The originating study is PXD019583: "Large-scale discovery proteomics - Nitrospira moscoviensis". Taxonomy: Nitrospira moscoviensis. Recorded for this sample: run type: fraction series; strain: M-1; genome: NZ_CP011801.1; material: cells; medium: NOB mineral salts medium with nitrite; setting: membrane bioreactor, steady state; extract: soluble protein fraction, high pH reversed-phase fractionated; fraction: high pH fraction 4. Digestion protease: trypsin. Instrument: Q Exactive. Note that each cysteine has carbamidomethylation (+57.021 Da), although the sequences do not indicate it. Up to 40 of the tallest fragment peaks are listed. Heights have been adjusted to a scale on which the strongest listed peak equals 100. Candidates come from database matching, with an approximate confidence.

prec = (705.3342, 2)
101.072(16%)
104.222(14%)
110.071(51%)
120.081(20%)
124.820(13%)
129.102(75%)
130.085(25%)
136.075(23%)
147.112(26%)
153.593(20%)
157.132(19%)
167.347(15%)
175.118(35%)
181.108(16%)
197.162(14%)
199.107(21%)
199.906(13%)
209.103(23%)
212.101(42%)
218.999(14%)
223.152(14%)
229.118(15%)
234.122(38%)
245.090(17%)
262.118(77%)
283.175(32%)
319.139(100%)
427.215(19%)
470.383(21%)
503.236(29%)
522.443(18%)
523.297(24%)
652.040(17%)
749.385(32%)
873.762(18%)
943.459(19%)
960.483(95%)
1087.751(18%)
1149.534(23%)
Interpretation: NFGMPNPEGYRK
Posterior probability: 0.99
PTMs: none
Mass error: -1.4 ppm
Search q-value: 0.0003
Ions assigned: 147.11 [y1], 523.30 [y4], 749.39 [y6], 960.48 [y8], 262.12 [b2], 319.14 [b3], 129.10 [y1-H2O], 130.09 [y1-NH3], 943.46 [y8-NH3], 245.09 [b2-NH3], 234.12 [a2], 212.10 [internal-PN], 120.08 [Imm-F], 136.08 [Imm-Y]